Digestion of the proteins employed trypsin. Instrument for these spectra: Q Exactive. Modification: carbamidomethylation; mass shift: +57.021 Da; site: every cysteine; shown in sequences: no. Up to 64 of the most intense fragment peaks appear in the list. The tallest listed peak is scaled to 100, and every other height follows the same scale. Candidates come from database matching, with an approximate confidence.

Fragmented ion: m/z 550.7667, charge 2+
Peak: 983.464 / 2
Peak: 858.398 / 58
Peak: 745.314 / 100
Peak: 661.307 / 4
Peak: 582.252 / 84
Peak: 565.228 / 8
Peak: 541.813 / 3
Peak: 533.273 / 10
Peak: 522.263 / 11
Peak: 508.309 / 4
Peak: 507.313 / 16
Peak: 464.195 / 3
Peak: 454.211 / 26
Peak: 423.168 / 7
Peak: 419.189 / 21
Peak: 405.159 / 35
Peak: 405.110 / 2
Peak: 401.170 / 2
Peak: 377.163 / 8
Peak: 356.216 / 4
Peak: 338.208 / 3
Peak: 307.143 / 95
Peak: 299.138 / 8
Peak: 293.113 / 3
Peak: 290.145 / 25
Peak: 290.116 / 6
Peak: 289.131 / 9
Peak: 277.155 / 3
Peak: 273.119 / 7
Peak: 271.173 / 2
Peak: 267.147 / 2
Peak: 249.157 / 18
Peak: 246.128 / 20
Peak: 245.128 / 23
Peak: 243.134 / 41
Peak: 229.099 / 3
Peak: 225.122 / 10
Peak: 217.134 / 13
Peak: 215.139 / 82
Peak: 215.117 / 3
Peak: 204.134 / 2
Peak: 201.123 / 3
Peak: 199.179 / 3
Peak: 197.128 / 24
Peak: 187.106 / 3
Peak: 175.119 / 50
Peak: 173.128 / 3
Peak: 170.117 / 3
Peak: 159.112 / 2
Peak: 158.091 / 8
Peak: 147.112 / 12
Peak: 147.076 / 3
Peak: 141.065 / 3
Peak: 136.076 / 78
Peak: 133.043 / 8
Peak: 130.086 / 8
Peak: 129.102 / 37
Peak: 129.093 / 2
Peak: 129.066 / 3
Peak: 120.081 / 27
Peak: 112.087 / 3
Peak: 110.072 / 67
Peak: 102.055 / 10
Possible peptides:
* ELLYYEDR (confidence 0.99)
PTMs: none
Molecular formula: C50H73N11O17
Calculated monoisotopic mass: 1099.5186 Da
Matched intensity: 54%
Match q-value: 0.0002
Matched peaks:
Peak: 983.464 / 2 "?"
Peak: 858.398 / 58 "y6"
Peak: 745.314 / 100 "y5"
Peak: 661.307 / 4 "?"
Peak: 582.252 / 84 "y4"
Peak: 565.228 / 8 "y4-NH3"
Peak: 541.813 / 3 "?"
Peak: 533.273 / 10 "?"
Peak: 522.263 / 11 "?"
Peak: 508.309 / 4 "?"
Peak: 507.313 / 16 "?"
Peak: 464.195 / 3 "?"
Peak: 454.211 / 26 "?"
Peak: 423.168 / 7 "?"
Peak: 419.189 / 21 "y3"
Peak: 405.159 / 35 "?"
Peak: 405.110 / 2 "?"
Peak: 401.170 / 2 "?"
Peak: 377.163 / 8 "?"
Peak: 356.216 / 4 "b3"
Peak: 338.208 / 3 "b3-H2O"
Peak: 307.143 / 95 "?"
Peak: 299.138 / 8 "?"
Peak: 293.113 / 3 "int(YE)"
Peak: 290.145 / 25 "y2"
Peak: 290.116 / 6 "?"
Peak: 289.131 / 9 "?"
Peak: 277.155 / 3 "int(LY)"
Peak: 273.119 / 7 "y2-NH3"
Peak: 271.173 / 2 "?"
Peak: 267.147 / 2 "?"
Peak: 249.157 / 18 "int(LY-CO)"
Peak: 246.128 / 20 "?"
Peak: 245.128 / 23 "?"
Peak: 243.134 / 41 "b2"
Peak: 229.099 / 3 "?"
Peak: 225.122 / 10 "b2-H2O"
Peak: 217.134 / 13 "?"
Peak: 215.139 / 82 "a2"
Peak: 215.117 / 3 "?"
Peak: 204.134 / 2 "?"
Peak: 201.123 / 3 "?"
Peak: 199.179 / 3 "?"
Peak: 197.128 / 24 "?"
Peak: 187.106 / 3 "?"
Peak: 175.119 / 50 "y1"
Peak: 173.128 / 3 "?"
Peak: 170.117 / 3 "?"
Peak: 159.112 / 2 "?"
Peak: 158.091 / 8 "y1-NH3"
Peak: 147.112 / 12 "?"
Peak: 147.076 / 3 "?"
Peak: 141.065 / 3 "?"
Peak: 136.076 / 78 "imm(Y)"
Peak: 133.043 / 8 "?"
Peak: 130.086 / 8 "?"
Peak: 129.102 / 37 "?"
Peak: 129.093 / 2 "?"
Peak: 129.066 / 3 "?"
Peak: 120.081 / 27 "?"
Peak: 112.087 / 3 "imm(R-NH3)"
Peak: 110.072 / 67 "?"
Peak: 102.055 / 10 "a1"